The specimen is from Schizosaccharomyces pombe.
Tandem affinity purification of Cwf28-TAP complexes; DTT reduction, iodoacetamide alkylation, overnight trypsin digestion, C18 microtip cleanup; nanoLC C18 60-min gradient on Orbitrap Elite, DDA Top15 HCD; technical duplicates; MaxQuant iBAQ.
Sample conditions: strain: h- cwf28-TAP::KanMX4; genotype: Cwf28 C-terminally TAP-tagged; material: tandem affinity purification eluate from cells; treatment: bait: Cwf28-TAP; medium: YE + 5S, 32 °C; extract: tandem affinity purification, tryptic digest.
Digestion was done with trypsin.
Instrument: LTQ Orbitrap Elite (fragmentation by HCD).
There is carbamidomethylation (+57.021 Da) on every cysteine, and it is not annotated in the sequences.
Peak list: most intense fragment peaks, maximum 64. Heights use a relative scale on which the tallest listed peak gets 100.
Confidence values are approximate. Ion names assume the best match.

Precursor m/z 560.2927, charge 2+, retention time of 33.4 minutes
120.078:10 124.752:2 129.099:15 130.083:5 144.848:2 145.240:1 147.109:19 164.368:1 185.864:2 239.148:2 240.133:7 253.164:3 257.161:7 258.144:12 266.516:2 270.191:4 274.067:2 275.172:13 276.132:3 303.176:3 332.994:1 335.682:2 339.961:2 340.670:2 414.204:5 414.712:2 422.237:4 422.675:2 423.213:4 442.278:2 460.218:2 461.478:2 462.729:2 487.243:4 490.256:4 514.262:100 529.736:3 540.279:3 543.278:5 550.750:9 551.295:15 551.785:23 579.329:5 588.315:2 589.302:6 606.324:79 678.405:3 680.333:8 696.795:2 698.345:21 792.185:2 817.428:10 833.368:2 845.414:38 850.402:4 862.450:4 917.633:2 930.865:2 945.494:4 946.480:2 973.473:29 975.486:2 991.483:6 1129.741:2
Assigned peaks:
253.164	b2-NH3
257.161	y2-H2O
258.144	y2-NH3
270.191	b2
275.172	y2
276.132	internal FQ
340.670	b6-H2O(2+)
414.204	b7-H2O(2+)
422.237	y3
423.213	b7(2+)
460.218	internal PSFQ
487.243	b8(2+)
514.262	b4
551.295	p-H2O(2+)
551.785	p-NH3(2+)
588.315	y5-H2O
589.302	y5-NH3
606.324	y5
680.333	b6-H2O
698.345	b6
833.368	y7-NH3
845.414	b7
850.402	y7
973.473	b8
Assignment: IREDPSFQK (confident, 99%)
Modifications: none; Molecular formula: C49H78N14O16; Calculated mass: 1118.5720 Da; Mass error: -1.0 ppm; Matched intensity: 72%; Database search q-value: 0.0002; Measured neutral mass: 1118.571 Da